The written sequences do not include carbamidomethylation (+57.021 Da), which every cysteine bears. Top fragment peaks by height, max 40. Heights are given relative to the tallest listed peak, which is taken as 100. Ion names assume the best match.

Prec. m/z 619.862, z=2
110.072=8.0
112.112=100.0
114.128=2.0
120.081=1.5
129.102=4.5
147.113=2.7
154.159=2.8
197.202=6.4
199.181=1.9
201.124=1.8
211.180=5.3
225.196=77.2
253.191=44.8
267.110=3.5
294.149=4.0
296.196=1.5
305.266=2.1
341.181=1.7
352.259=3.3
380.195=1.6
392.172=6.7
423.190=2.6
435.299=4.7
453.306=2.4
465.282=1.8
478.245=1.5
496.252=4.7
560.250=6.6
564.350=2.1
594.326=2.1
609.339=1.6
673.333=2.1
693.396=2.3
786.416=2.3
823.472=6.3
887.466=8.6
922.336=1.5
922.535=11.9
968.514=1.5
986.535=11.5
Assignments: a1 at 112.112, a2 at 225.196, b2 at 253.191, y8-CH4SO at 922.535, y8 at 986.535, y7 at 887.466, immonium H at 110.072, y4 at 560.250, y7-CH4SO at 823.472, y4-CH4SO at 496.252, b4-H2O at 435.299, y1-H2O at 129.102, y2 at 294.149, internal HE at 267.110, b3 at 352.259, y1 at 147.113, y3 at 423.190, b4 at 453.306, y6 at 786.416, y5 at 673.333, internal TLLH at 465.282, internal VT at 201.124, y5-CH4SO at 609.339, internal LHE at 380.195, y8-H2O at 968.514
Assignment: [Delta:H(2)C(2)]-ILVTLLHEM[Oxidation]K
Est. probability: 85%
Next best: none of these [15%]
Calculated monoisotopic mass: 1237.7104 Da
Matched intensity: 89%
Cleavages seen: 8 of 9
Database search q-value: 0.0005
Protein: Acetyl-CoA acetyltransferase (phaA, P14611)
Protein positions: 358-367

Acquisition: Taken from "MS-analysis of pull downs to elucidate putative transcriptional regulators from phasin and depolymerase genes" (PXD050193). organism=Cupriavidus necator H16. Conditions of this sample: strain: Re2058/pCB113 (derived from H16); material: promoter pull-down eluate from crude protein extract; medium: mineral salts medium with canola oil and urea; treatment: promoter DNA pull-down. Digestion protease: trypsin. Instrument used: Q Exactive HF. Charge deconvolution was applied to those fragments whose charge was readable.